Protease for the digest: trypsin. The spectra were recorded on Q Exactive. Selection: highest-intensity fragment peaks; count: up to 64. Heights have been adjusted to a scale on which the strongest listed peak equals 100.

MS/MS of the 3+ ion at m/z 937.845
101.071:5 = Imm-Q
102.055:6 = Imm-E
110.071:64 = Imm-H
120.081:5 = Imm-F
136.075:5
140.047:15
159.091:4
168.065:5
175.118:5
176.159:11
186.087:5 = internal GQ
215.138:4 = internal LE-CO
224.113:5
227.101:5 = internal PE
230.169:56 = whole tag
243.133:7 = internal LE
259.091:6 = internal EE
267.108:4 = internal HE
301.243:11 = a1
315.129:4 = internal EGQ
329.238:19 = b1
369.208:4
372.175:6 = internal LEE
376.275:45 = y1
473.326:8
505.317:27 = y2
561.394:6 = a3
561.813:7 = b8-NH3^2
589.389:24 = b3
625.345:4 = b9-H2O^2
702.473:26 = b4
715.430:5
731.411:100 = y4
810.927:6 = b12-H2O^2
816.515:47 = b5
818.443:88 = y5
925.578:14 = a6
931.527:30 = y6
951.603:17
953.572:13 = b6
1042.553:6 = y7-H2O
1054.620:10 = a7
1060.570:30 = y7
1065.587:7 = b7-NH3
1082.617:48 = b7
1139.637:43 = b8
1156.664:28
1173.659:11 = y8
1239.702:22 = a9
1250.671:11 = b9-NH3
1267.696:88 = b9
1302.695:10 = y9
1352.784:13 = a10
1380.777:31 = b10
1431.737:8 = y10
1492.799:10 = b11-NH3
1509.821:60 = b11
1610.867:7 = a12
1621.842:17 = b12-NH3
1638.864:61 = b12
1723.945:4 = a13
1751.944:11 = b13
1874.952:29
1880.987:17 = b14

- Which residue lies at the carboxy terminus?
  Lysine, written K.

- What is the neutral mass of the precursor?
  (m/z − 1.00728) × 3 = 2810.513 Da.

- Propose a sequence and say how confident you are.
  (+229.16)-VFIINHEGQLEEIEISPEEK(+229.16) 99%